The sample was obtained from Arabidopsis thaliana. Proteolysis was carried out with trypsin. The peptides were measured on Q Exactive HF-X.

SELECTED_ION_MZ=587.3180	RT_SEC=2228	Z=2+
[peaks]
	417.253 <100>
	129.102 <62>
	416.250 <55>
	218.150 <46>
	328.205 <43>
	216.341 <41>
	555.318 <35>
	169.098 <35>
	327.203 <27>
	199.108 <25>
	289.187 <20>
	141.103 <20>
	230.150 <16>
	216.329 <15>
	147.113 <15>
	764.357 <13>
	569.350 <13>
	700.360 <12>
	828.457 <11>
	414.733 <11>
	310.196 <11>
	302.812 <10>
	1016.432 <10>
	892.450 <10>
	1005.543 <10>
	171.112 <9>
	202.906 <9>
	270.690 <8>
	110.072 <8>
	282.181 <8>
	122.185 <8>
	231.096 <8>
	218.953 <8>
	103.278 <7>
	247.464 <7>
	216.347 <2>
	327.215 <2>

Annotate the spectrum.
147.113 = y1 +K, 218.150 = y2 +A, 289.187 = y3 +A, 764.357 = y7, 892.450 = y8 +K, 1005.543 = y9 +L, 169.098 = b2 +PA, 282.181 = b3 +L, 129.102 = y1-H2O, 700.360 = y7-CH4SO, 828.457 = y8-CH4SO, 141.103 = a2, 555.318 = prec-CH4SO++

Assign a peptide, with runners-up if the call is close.
  PALKNM[Oxidation]VDAAK (confidence 99%)

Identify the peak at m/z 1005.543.
The peak at m/z 1005.543 is assigned to y9, which represents the last 9 residues (LKNMVDAAK), charge 1+.

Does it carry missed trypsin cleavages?
The missed-cleavage count is 1, with no cut after K4.